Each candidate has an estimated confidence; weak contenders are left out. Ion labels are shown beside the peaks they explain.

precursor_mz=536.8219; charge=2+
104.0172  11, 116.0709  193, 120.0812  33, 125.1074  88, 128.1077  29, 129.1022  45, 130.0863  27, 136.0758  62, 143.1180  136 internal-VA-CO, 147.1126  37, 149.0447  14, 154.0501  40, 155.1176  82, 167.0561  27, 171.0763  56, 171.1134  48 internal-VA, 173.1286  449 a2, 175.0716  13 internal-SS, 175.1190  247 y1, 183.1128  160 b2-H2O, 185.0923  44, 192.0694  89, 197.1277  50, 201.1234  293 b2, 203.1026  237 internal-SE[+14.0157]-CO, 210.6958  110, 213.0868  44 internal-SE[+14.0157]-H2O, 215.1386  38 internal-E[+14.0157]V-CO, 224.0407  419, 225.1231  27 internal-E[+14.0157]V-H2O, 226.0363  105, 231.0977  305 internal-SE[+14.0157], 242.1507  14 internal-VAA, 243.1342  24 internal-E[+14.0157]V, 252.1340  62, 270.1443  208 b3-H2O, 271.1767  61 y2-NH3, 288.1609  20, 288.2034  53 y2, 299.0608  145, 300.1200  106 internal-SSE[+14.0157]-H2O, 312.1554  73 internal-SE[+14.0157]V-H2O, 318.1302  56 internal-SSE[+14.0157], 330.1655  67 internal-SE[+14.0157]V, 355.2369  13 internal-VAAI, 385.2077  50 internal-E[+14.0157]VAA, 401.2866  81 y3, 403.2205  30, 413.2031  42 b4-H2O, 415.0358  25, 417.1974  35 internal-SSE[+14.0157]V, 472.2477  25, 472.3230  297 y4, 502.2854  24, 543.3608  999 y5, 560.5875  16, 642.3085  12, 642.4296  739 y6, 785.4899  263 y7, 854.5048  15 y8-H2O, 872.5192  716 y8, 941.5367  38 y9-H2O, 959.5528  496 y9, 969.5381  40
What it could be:
* LSSE[+14.0157]VAAILR (0.90)
PTMs: methylation on E4 | Elemental formula: C47H85N13O15 | Calculated mass: 1071.6288 Da | From protein: Large ribosomal subunit protein uL13 (rplM, P70974) | Location: 29-38 | Protein's organism: Bacillus subtilis | Precursor neutral mass: 1071.629 Da | Residues the ladder does not order: none

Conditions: Source species: Bacillus subtilis subsp. subtilis str. 168. Sample conditions: strain: 168. The digesting enzyme was trypsin. Which instrument? Q Exactive.